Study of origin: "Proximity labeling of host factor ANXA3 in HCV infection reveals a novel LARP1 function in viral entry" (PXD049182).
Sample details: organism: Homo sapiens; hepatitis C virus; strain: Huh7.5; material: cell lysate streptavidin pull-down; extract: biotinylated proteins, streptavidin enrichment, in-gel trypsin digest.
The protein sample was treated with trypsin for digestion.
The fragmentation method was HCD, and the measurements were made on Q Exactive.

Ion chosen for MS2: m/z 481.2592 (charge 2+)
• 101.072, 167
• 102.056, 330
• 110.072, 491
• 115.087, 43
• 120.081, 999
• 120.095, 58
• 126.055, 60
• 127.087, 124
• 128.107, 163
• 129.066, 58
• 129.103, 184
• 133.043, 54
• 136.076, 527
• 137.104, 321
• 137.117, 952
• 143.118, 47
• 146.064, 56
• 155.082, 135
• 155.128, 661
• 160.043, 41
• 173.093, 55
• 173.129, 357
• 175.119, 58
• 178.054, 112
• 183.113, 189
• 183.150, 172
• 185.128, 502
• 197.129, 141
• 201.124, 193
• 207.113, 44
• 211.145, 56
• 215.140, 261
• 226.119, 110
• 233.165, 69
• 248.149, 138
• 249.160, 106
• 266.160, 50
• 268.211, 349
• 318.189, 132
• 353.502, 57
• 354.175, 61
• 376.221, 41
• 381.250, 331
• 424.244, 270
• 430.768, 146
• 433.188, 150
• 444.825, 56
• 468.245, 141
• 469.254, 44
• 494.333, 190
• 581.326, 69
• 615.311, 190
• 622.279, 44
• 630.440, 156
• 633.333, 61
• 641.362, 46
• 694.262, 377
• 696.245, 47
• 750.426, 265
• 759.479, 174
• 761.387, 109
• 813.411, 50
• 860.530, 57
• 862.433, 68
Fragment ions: {"y1 +K[+8.0142]": 155.128, "y2 +Y": 318.189, "y5 +SDL": 633.333, "y6 +Q": 761.387, "y7 +T": 862.433, "b2 +VT": 201.124, "y1-H2O": 137.117, "y5-H2O": 615.311, "b2-H2O": 183.113, "a2": 173.129, "imm Q": 101.072, "imm Y": 136.076}
Candidate: VTQSDLYK[+8.0142]
Match probability: 99%
Formula: C36[13C]6H68N8[15N]2O15
Mass error: +3.2 ppm
Intensity explained: 31%
Source protein: Tumor protein D54 (TPD52L2, O43399)
Stretches of unproven order: S4-L6